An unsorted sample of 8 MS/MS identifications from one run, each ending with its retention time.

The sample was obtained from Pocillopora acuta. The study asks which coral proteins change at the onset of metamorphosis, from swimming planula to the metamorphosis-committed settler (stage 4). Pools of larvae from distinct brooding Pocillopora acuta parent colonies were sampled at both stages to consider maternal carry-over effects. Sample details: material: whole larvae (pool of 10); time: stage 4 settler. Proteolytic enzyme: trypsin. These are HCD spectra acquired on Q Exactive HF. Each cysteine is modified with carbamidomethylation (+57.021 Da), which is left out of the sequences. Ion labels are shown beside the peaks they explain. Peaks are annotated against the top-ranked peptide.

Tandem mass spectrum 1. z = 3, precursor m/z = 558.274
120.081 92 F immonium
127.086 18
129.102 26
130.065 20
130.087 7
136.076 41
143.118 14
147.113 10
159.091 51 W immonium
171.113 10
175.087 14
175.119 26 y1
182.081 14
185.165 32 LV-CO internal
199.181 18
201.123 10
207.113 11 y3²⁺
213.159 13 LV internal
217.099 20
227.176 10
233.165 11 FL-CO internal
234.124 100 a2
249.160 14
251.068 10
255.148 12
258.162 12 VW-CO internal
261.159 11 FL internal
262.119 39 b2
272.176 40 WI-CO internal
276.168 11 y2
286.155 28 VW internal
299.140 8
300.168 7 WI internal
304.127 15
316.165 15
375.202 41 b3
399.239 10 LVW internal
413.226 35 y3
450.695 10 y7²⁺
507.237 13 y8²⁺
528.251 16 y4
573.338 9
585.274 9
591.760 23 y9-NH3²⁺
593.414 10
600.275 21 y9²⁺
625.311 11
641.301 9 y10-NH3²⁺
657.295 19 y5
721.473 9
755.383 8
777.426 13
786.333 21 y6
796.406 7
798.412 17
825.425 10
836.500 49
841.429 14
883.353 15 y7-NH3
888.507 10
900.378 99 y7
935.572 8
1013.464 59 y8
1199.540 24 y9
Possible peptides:
  NFLVWINEEDHTR - 0.99
Elution time: 37.7 minutes

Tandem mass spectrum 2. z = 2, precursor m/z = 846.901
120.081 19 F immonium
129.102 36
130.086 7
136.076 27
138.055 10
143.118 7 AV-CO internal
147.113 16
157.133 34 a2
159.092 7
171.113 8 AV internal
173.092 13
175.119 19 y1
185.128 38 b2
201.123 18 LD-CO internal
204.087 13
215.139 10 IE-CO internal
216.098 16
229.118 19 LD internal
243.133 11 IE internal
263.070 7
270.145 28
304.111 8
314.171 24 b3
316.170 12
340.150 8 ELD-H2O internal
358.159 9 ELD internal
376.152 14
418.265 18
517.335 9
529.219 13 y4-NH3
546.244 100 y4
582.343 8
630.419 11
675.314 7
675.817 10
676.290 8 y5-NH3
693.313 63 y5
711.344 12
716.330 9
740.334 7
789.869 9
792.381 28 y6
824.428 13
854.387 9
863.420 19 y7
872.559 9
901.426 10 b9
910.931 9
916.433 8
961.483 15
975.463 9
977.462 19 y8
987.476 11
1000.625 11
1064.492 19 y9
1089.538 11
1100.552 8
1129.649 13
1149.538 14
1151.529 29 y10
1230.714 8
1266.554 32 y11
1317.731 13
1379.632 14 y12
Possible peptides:
  AIELDSSNAVFPCNR - 0.99
Elution time: 31.1 minutes

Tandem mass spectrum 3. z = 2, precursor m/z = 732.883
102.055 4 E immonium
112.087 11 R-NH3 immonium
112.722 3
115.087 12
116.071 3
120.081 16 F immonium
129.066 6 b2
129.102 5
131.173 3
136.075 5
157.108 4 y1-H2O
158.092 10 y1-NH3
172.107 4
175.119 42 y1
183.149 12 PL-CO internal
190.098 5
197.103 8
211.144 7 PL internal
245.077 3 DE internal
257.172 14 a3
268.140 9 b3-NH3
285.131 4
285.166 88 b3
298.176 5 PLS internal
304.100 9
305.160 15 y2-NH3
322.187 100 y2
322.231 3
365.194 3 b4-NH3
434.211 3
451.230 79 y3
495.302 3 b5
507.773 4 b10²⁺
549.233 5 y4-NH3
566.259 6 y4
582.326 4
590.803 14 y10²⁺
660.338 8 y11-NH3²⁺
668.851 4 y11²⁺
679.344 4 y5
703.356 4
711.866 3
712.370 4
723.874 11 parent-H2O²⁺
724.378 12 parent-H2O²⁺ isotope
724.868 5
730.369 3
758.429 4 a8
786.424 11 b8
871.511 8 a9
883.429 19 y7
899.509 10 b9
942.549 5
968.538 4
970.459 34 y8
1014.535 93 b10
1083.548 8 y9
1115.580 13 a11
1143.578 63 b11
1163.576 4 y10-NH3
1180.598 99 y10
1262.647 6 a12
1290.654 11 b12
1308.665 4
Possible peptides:
  AGRPLSGFIDEFR - 0.99
Elution time: 34.4 minutes

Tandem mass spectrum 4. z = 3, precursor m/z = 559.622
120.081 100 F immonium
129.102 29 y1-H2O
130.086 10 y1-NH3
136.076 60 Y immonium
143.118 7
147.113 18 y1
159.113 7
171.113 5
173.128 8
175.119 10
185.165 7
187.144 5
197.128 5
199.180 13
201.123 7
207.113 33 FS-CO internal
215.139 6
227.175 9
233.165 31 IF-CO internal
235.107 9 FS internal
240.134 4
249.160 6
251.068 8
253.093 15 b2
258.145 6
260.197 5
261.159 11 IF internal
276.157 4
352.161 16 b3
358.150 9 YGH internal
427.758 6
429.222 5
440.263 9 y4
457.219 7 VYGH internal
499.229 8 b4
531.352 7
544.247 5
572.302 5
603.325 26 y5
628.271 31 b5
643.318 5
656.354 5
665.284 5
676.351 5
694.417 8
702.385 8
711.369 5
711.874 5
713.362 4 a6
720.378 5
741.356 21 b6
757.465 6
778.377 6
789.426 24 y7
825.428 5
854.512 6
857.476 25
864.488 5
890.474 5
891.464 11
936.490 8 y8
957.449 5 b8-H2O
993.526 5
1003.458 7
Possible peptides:
  DHVFEIFSVYGHVK - 0.90
Elution time: 36.3 minutes

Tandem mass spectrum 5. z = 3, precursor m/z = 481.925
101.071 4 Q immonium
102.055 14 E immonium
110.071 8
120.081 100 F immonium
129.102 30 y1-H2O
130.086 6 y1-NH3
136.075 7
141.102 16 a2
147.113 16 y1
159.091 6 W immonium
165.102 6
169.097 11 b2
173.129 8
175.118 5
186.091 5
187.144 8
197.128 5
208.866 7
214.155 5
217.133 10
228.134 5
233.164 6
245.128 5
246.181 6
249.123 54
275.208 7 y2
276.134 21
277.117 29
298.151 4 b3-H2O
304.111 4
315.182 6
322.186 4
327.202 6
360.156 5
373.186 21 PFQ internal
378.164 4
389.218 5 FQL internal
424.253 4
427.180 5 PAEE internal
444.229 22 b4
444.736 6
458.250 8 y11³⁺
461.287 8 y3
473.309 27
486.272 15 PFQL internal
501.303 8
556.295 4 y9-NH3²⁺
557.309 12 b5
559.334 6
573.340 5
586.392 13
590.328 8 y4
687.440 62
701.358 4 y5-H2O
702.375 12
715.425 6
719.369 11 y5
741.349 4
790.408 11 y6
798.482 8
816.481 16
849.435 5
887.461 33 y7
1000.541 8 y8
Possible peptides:
  APFQLPAEEWKK - 0.99
Likely co-fragmented peptide: FETIGGLVK (2+), giving y2 246.181, b2 277.117, b3 378.164, y5 473.309, y6 586.392, y7 687.440, y8 816.481
Elution time: 30.8 minutes

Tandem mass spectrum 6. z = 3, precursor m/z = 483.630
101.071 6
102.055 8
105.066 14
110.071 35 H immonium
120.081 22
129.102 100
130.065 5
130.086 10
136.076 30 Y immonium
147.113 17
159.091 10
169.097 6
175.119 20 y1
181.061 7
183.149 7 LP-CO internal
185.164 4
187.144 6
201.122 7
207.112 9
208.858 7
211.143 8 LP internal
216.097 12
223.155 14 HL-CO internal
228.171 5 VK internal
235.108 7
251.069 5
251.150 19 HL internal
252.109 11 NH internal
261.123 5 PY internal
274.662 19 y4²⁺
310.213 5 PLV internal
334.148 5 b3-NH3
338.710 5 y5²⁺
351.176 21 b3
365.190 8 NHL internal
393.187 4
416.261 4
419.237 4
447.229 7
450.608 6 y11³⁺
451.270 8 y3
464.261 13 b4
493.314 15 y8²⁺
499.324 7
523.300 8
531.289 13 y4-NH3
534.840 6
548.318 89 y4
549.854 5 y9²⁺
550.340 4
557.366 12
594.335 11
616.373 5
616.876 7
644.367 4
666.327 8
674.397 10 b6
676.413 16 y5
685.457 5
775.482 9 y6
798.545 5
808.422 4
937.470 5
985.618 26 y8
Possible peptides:
  VNHLPLVKPYLR - 0.99
Elution time: 26.9 minutes

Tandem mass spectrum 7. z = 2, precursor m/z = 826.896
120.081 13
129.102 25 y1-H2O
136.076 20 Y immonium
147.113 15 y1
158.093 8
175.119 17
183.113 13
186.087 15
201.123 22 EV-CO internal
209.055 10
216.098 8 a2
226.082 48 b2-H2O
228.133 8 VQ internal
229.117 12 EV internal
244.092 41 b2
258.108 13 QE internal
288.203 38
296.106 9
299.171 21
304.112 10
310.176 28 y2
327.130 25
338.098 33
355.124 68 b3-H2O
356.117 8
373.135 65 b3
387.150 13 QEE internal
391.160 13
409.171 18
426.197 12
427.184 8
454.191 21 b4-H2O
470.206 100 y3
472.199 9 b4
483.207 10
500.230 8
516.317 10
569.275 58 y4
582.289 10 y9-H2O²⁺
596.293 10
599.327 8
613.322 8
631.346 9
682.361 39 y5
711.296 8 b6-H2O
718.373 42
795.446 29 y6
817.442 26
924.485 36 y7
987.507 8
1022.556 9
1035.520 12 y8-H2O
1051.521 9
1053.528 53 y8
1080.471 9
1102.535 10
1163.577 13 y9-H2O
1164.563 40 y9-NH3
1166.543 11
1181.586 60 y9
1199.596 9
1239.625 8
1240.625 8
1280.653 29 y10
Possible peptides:
  ENEVQEELLVCYK - 0.99
Elution time: 32.3 minutes

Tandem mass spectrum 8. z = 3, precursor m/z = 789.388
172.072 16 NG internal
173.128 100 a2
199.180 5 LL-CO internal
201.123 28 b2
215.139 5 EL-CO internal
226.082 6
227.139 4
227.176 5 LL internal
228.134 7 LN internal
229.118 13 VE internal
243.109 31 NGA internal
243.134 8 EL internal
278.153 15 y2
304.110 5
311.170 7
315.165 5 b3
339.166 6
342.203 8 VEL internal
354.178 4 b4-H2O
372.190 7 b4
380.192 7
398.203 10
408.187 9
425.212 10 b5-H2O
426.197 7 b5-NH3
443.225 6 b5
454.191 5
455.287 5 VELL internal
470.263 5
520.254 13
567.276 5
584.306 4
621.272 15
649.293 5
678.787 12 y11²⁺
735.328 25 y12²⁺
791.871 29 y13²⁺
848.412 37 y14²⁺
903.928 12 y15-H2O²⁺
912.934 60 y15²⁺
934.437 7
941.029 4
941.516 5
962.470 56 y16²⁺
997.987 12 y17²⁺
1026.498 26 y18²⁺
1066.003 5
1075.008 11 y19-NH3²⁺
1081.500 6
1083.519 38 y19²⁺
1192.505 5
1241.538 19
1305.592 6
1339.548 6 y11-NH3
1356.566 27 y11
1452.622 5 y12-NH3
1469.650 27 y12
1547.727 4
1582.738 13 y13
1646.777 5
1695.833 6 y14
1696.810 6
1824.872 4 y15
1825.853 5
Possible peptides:
  SLNGAVELLLGCFREEDGQMK - 0.99
Elution time: 51.0 minutes